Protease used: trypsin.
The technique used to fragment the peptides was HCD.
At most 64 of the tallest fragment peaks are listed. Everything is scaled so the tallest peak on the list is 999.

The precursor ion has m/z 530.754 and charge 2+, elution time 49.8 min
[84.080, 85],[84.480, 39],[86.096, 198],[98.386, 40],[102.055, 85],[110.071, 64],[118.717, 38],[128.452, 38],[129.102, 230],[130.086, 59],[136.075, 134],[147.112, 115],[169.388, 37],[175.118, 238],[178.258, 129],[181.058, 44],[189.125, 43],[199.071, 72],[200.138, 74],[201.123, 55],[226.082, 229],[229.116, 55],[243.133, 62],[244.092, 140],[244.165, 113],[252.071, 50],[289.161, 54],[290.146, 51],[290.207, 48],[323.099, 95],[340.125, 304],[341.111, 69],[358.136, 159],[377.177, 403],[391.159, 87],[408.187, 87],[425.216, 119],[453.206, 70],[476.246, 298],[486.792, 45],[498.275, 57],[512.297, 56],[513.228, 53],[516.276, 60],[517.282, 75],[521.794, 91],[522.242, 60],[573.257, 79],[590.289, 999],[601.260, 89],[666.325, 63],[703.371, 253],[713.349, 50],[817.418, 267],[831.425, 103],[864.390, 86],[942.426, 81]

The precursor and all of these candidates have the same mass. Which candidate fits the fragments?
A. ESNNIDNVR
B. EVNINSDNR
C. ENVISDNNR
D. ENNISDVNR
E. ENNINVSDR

ENNINVSDR, option E.

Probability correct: 99%
Annotated peaks: 590.289: y5; 377.177: y3; 340.125: b3-H2O; 476.246: y4; 817.418: y7; 703.371: y6; 175.118: y1; 226.082: b2-H2O; 86.096: immonium L/I; 358.136: b3; 244.092: b2; 102.055: a1; 573.257: y5-NH3; 453.206: b4-H2O; 341.111: b3-NH3; 666.325: b6-H2O; 522.242: parent-NH3(2+); 290.146: y2